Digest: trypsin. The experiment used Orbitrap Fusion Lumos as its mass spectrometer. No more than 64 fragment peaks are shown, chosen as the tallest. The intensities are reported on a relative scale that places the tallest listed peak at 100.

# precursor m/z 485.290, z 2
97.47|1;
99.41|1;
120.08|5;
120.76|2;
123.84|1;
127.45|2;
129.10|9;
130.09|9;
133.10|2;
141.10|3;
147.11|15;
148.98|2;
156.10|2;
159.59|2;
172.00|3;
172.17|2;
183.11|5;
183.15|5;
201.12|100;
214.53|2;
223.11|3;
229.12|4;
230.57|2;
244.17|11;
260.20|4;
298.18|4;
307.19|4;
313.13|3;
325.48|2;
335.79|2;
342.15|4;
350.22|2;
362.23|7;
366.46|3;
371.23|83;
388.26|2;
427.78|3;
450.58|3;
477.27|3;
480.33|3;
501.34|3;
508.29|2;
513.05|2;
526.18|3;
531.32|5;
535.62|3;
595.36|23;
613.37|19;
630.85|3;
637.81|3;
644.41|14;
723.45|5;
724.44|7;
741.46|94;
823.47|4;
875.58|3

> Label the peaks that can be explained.
147.11 = y1 +K, 531.32 = y4 +RLD, 644.41 = y5 +I, 741.46 = y6 +P, 371.23 = y6 2+, 427.78 = y7 2+ +L, 229.12 = b2 +DL, 595.36 = b5 +PIR, 298.18 = b5 2+, 823.47 = b7 +LD, 129.10 = y1-H2O, 130.09 = y1-NH3, 723.45 = y6-H2O, 724.44 = y6-NH3, 362.23 = y6-H2O 2+, 201.12 = a2, 480.33 = LPIR internal

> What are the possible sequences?
DLPIRLDK
Match probability: 99%
Not ruled out: none close

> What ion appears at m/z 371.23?
m/z 371.23 represents y6 2+, namely the last 6 residues (PIRLDK), charge 2+.

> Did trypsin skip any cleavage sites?
1 skipped, after R5.

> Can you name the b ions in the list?
b2, b5 and b7.

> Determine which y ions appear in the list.
y1, y4, y5, y6 and y7.